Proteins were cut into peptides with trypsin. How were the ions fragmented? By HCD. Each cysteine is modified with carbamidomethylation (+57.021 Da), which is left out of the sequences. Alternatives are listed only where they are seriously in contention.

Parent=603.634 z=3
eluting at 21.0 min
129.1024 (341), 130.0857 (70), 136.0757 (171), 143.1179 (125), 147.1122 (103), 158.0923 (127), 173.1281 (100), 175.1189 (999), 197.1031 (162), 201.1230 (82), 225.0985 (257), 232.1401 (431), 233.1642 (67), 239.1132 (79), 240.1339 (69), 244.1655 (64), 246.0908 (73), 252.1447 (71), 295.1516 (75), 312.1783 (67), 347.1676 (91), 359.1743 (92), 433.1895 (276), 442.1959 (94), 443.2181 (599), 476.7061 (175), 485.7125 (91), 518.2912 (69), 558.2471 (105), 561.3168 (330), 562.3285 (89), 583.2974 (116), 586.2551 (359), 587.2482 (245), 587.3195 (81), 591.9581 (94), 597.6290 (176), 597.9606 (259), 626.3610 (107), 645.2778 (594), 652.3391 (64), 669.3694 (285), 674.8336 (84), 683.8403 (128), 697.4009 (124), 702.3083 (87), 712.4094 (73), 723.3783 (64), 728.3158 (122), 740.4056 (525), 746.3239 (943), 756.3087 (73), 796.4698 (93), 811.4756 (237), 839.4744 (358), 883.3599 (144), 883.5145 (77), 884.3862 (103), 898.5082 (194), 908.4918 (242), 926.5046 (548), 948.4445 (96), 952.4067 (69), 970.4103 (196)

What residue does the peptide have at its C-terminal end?
Arginine, written R.

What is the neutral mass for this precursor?
1807.880 Da, from (m/z − 1.00728) × 3.

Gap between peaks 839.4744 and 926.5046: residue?
Delta = 87.0302; match: serine (S) (residue mass 87.0320).

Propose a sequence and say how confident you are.
[+43.0058]-AVGRLEAVSHTSDMHR - firm

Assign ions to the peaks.
158.0923 is y1-NH3, 175.1189 is y1, 197.1031 is internal SH-CO, 225.0985 is internal SH, 239.1132 is internal HT, 295.1516 is y2-NH3, 312.1783 is y2, 433.1895 is y7-H2O++, 442.1959 is y7++, 443.2181 is y3, 476.7061 is y8-H2O++, 485.7125 is y8++, 558.2471 is y4, 597.6290 is precursor-H2O+++, 597.9606 is precursor-NH3+++, 645.2778 is y5, 652.3391 is b6-NH3, 669.3694 is b6, 674.8336 is b13-H2O++, 683.8403 is b13++, 712.4094 is a7, 723.3783 is b7-NH3, 728.3158 is y6-H2O, 740.4056 is b7, 746.3239 is y6, 811.4756 is a8, 839.4744 is b8, 898.5082 is a9, 908.4918 is b9-H2O, 926.5046 is b9, 952.4067 is y8-H2O, 970.4103 is y8

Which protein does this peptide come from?
Adenylyl cyclase-associated protein 1 (CAP1, Q01518), residues 14 to 29.

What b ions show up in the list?
b6, b7, b8, b9 and b13.

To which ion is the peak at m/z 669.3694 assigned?
The m/z 669.3694 peak is b6, meaning the first 6 residues (AVGRLE), charge 1+.

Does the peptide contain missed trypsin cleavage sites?
The sequence shows 1: after R4.